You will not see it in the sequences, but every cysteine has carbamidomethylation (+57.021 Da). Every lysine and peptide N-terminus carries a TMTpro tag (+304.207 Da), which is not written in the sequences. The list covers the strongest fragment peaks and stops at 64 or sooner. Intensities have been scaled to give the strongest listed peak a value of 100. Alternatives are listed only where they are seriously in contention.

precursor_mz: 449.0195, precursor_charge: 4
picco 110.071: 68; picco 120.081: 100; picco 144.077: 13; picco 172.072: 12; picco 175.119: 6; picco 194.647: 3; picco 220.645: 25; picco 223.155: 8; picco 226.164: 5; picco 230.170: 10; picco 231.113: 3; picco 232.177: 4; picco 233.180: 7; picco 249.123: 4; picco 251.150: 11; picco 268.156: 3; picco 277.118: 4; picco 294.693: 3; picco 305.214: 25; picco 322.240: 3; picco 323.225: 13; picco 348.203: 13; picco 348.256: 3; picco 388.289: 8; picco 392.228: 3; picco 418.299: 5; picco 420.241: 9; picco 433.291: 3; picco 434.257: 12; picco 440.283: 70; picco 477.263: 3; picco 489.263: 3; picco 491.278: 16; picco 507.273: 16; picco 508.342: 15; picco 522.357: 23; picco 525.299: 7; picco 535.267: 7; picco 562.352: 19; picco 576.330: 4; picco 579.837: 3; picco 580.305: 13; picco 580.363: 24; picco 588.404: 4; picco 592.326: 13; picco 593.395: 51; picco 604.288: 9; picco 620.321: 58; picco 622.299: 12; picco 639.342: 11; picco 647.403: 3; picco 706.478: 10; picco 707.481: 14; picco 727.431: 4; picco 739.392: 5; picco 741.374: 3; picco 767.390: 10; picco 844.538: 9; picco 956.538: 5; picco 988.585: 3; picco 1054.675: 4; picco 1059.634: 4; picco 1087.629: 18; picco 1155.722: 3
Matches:
1. NGYTPLHIAAK 95%
Modifications: only the fixed ones
Formula: C70[13C]14H135N17[15N]4O21
Calculated monoisotopic mass: 1792.0492 Da
Intensity explained: 25%
Bonds covered: 5 of 10
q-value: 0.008
Measured neutral mass: 1792.049 Da
Order not shown by the fragments: N1-Y3, T4-H7
Explained peaks: {"226.164": "y1++", "522.357": "y2", "593.395": "y3", "706.478": "y4", "639.342": "b3", "592.326": "b8-NH3++", "348.203": "internal PLH", "110.071": "immonium H", "305.214": "tag ion"}

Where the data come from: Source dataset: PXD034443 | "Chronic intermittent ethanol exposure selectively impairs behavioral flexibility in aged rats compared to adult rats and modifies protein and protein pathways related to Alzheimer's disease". Sample source (organism): Rattus norvegicus. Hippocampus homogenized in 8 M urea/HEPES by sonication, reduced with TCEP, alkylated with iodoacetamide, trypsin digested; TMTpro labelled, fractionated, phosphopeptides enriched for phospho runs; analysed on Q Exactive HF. Sample conditions: material: hippocampus; time: aged (70 weeks old at start); tmt mix: ethanol gavage and water gavage rats; fraction: 15. Proteins were digested with trypsin. Run on Q Exactive HF.